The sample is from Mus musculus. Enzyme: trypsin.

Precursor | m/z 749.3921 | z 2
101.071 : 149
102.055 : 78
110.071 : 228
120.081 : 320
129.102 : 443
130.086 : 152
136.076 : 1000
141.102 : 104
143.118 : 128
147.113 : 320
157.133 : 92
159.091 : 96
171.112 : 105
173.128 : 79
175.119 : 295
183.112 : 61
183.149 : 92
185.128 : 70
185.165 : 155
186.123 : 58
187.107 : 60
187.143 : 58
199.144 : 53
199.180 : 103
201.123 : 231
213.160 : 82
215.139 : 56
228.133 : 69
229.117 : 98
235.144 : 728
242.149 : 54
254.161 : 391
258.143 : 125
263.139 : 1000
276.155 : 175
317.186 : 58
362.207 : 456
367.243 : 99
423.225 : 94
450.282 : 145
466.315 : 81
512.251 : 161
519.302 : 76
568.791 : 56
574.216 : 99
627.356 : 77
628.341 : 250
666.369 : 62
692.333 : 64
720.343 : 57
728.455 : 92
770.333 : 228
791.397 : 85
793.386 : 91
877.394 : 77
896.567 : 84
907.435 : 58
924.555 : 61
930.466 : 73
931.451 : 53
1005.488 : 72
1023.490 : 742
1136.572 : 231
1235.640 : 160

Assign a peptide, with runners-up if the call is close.
YVVLPRPVC(+47.98)FEK [0.90]

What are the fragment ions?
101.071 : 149 unassigned
102.055 : 78 imm E
110.071 : 228 unassigned
120.081 : 320 imm F
129.102 : 443 y1-H2O+
130.086 : 152 y1-NH3+
136.076 : 1000 imm Y
141.102 : 104 unassigned
143.118 : 128 unassigned
147.113 : 320 y1+
157.133 : 92 unassigned
159.091 : 96 unassigned
171.112 : 105 unassigned
173.128 : 79 unassigned
175.119 : 295 unassigned
183.112 : 61 unassigned
183.149 : 92 unassigned
185.128 : 70 unassigned
185.165 : 155 VL-CO internal
186.123 : 58 unassigned
187.107 : 60 unassigned
187.143 : 58 unassigned
199.144 : 53 VV internal
199.180 : 103 unassigned
201.123 : 231 unassigned
213.160 : 82 VL internal
215.139 : 56 unassigned
228.133 : 69 unassigned
229.117 : 98 unassigned
235.144 : 728 a2+
242.149 : 54 unassigned
254.161 : 391 PR internal
258.143 : 125 y2-H2O+
263.139 : 1000 b2+
276.155 : 175 y2+
317.186 : 58 unassigned
362.207 : 456 b3+
367.243 : 99 LPR internal
423.225 : 94 y3+
450.282 : 145 PRPV internal
466.315 : 81 VLPR internal
512.251 : 161 y8++
519.302 : 76 unassigned
568.791 : 56 y9++
574.216 : 99 y4+
627.356 : 77 unassigned
628.341 : 250 unassigned
666.369 : 62 unassigned
692.333 : 64 unassigned
720.343 : 57 unassigned
728.455 : 92 unassigned
770.333 : 228 y6+
791.397 : 85 unassigned
793.386 : 91 unassigned
877.394 : 77 unassigned
896.567 : 84 a8+
907.435 : 58 unassigned
924.555 : 61 b8+
930.466 : 73 unassigned
931.451 : 53 unassigned
1005.488 : 72 y8-H2O+
1023.490 : 742 y8+
1136.572 : 231 y9+
1235.640 : 160 y10+

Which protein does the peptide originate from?
Laminin subunit beta-1 (Lamb1, P02469), residues 663 to 674.

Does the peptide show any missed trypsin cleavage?
Zero missed sites.

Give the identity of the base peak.
The signal at m/z 136.076 corresponds to imm Y, namely the immonium ion of tyrosine.

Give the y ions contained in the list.
y1, y2, y3, y4, y6, y8, y9 and y10.